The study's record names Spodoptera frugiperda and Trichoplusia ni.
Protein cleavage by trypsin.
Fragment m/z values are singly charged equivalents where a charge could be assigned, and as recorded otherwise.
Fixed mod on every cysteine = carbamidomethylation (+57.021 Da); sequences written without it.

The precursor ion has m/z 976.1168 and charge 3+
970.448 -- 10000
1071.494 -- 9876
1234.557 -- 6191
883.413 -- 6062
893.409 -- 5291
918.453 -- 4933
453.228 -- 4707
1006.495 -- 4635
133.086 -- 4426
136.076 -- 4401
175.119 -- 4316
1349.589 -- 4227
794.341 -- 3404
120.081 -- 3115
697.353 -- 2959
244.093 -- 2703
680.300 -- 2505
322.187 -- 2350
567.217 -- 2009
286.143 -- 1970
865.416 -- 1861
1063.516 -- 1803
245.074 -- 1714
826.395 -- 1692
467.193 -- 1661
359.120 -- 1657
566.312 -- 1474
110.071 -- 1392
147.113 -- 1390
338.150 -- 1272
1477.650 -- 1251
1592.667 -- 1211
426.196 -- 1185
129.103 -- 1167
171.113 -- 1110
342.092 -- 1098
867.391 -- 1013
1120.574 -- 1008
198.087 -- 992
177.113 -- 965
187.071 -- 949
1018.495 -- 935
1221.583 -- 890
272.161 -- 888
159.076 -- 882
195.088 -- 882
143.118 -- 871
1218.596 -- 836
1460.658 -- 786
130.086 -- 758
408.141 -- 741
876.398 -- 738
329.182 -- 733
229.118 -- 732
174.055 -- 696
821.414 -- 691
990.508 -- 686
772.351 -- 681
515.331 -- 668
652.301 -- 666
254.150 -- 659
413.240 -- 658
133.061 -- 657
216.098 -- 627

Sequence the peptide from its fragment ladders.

The neutral mass of the precursor (m/z 976.1168, 3+) is 2925.329 Da.

Here is the y series, read from the C-terminus and starting from water plus a proton (19.018):
y1 175.119: +156.101 = R
y2 322.187: +147.068 = F
y3 453.228: +131.041 = M
y4 566.312: +113.084 = L/I
y5 697.353: +131.041 = M
y6 826.395: +129.042 = E
y7 883.413: +57.018 = G
y8 970.448: +87.035 = S
y9 1071.494: +101.046 = T
y10 1234.557: +163.063 = Y
y11 1349.589: +115.032 = D
y12 1477.650: +128.061 = Q
y13 1592.667: +115.017 = D
Beyond the last y ion, up to the whole peptide (MH+): 1333.67 = a gap, left open

The b series goes from the N-terminus, and its starting value is a proton (1.007):
b 187.071: +186.064 = a gap that could be W, or A + D, or E + G
b 244.093: +57.022 = G
b 567.217: +323.124 = a gap that could be H + W
b 680.300: +113.083 = L/I
b 794.341: +114.041 = N
b 893.409: +99.068 = V
b 1006.495: +113.086 = L/I
b 1063.516: +57.021 = G
b 1221.583: +158.067 = a gap that could be A + S, or G + T

b 1221.583 plus y 1592.667 differs from the neutral mass plus two protons by 113.09 = L/I

So far the sequence reads [186.064]G[323.124]LNVLG[158.067]LDQDYTSGEMLMFR, with masses in place of the unread parts. I and L are not distinguished.

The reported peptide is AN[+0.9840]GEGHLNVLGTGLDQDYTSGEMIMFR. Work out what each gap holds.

- AN[+0.9840]: calculated 186.064, observed 186.064
- EGH: calculated 323.123, observed 323.124
- TG: calculated 158.069, observed 158.067
Calculated mass 2925.327 Da; observed 2925.329 Da.

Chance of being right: 0.98
Peaks accounted for:
mz,ion
110.071,Imm-H
120.081,Imm-F
136.076,Imm-Y
143.118,int LG-CO
159.076,a2
171.113,int LG
175.119,y1
187.071,b2
195.088,int GH
216.098,a3
229.118,int LD
244.093,b3
254.150,int LGT-H2O
272.161,int LGT
322.187,y2
329.182,int LGTG
359.120,int DQD
453.228,y3
566.312,y4
567.217,b6
652.301,a7
680.300,b7
697.353,y5
794.341,b8
826.395,y6
865.416,a9
883.413,y7
893.409,b9
970.448,y8
1006.495,b10
1063.516,b11
1071.494,y9
1221.583,b13
1234.557,y10
1349.589,y11
1477.650,y12
1592.667,y13